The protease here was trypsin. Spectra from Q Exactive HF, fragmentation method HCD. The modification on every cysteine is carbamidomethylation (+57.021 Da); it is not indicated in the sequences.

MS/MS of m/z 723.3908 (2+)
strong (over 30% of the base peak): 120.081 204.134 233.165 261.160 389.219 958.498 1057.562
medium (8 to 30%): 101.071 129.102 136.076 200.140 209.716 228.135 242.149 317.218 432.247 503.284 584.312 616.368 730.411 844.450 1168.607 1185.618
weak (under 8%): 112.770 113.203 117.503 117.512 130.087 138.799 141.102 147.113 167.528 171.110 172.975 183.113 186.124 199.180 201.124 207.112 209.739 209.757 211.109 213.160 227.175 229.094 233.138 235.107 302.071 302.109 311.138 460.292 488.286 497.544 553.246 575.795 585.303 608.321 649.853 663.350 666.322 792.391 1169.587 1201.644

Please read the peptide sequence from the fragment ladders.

Since the precursor at m/z 723.3908 has charge 2+, its neutral mass is 1444.767 Da.

y ladder from the C-terminus, baseline water + proton = 19.018:
y1 147.113: +128.095 = K
y2 204.134: +57.021 = G
y3 317.218: +113.084 = L/I
y4 432.247: +115.029 = D
y5 503.284: +71.037 = A
y6 616.368: +113.084 = L/I
y7 730.411: +114.043 = N
y8 844.450: +114.039 = N
y9 958.498: +114.048 = N
y10 1057.562: +99.064 = V
y11 1185.618: +128.056 = Q
Delta mass, final y ion to intact peptide (MH+): 260.16 = possibly F + L/I

b-ion ladder, read starting at the N-terminus, from a single proton (1.007):
b2 261.160: +260.153 = possibly F + L/I
b3 389.219: +128.059 = Q
b4 488.286: +99.067 = V

These steps get as far as <260.153>QVNNNLADLGK, leaving the gaps open. I and L are not distinguished.

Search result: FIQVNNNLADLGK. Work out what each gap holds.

260.153: FI, 260.152 by calculation
Peptide mass: 1444.767 Da (calculated).

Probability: 0.99
Labelled peaks:
m/z 233.165: a2
m/z 389.219: b3
m/z 958.498: y9
m/z 1057.562: y10
m/z 120.081: F immonium
m/z 261.160: b2
m/z 204.134: y2
m/z 584.312: b5-H2O
m/z 1185.618: y11
m/z 101.071: Q immonium
m/z 503.284: y5
m/z 432.247: y4
m/z 317.218: y3
m/z 1168.607: y11-NH3
m/z 844.450: y8
m/z 200.140: internal-QV-CO
m/z 129.102: y1-H2O
m/z 730.411: y7
m/z 228.135: internal-QV
m/z 616.368: y6
m/z 242.149: internal-IQ
m/z 147.113: y1
m/z 585.303: b5-NH3
m/z 488.286: b4
m/z 229.094: internal-NN
m/z 186.124: y2-H2O
m/z 460.292: a4
m/z 130.087: y1-NH3
m/z 649.853: y12++